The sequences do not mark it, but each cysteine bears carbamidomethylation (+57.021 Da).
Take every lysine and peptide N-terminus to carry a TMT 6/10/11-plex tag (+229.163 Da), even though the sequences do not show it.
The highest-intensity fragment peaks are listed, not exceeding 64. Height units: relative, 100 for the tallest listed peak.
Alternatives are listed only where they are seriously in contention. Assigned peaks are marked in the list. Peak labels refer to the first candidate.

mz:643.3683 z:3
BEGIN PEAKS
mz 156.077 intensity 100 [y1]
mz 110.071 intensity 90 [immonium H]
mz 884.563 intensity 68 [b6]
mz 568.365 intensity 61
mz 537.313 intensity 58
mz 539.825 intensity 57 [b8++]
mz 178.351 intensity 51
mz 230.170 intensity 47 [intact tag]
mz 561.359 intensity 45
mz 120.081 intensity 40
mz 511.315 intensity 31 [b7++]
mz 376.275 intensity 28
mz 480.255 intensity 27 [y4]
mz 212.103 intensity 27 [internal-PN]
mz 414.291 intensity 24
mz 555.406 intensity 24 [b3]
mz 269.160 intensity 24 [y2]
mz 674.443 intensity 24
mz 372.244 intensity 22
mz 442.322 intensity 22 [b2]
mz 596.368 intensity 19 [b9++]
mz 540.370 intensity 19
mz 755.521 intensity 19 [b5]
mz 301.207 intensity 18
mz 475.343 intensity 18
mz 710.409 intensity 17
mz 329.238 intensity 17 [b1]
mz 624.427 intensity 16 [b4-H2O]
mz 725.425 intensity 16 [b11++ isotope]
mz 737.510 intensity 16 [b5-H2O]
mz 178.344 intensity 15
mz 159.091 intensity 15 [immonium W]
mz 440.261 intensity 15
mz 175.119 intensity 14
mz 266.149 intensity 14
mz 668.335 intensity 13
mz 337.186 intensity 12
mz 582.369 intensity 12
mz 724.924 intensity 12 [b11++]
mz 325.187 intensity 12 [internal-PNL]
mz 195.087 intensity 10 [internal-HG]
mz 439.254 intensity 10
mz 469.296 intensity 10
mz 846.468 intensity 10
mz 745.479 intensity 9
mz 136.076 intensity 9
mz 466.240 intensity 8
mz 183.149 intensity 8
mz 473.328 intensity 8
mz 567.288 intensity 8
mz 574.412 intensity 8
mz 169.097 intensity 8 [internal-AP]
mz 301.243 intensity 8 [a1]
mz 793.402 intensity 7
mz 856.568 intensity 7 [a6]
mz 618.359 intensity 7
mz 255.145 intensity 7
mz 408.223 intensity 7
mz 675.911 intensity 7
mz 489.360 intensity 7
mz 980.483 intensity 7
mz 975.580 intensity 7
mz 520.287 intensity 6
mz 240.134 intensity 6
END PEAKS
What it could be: {"VLLSLEHGLWAPNLH": "99%"}
Mods: only the fixed ones
Precursor error: -2.7 ppm
Intensity explained: 50%
Bond coverage: 11 of 14
Observed mass: 1927.083 Da
Cleavage: one end was not made by the enzyme

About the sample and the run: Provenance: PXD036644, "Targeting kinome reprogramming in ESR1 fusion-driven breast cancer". The study's record names Homo sapiens and Mus musculus. Sample conditions: material: patient-derived xenograft tumor; clinical group: ER-positive breast cancer; fraction: 04. The proteins had been digested by trypsin. Acquisition: HCD on LTQ Orbitrap.